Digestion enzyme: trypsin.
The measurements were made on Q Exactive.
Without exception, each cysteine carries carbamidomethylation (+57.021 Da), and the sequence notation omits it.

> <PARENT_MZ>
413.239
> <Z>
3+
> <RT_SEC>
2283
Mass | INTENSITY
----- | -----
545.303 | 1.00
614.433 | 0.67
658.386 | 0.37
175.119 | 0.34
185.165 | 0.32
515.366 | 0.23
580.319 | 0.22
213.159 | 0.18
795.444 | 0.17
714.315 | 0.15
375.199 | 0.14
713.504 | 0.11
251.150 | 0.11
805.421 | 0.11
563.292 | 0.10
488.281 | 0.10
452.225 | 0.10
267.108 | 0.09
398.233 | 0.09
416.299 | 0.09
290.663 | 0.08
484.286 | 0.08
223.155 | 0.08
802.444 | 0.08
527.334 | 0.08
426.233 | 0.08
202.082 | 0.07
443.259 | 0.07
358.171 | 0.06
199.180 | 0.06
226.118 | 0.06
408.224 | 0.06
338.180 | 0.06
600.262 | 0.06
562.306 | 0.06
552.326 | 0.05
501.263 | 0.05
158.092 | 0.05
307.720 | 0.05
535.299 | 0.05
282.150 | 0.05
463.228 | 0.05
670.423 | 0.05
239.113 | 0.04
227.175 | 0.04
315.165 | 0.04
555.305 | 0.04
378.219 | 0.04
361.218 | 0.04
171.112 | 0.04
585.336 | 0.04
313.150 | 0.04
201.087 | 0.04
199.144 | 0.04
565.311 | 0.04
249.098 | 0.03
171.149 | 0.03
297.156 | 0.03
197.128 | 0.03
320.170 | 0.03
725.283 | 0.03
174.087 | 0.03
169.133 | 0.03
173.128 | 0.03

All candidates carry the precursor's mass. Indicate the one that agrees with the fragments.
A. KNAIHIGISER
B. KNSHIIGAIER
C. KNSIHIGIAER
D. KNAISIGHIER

C, i.e. KNSIHIGIAER. b and y ions matched: 2 for A, 7 for B, 10 for C and 2 for D.

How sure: high
Assignments: y1-NH3 at 158.092; int IG at 171.112; int NS-CO at 174.087; y1 at 175.119; int AE at 201.087; int NS at 202.082; int IH-CO at 223.155; b2-NH3 at 226.118; int IH at 251.150; b5-NH3(2+) at 282.150; b5(2+) at 290.663; int NSI-H2O at 297.156; b3-NH3 at 313.150; int NSI at 315.165; int SIH-H2O at 320.170; int SIH at 338.180; y3-NH3 at 358.171; y3 at 375.199; b4-NH3 at 426.233; b4 at 443.259; int NSIH at 452.225; y4 at 488.281; y5 at 545.303; a5 at 552.326; y10(2+) at 555.305; b5-H2O at 562.306; b5-NH3 at 563.292; b5 at 580.319; y6 at 658.386; y7 at 795.444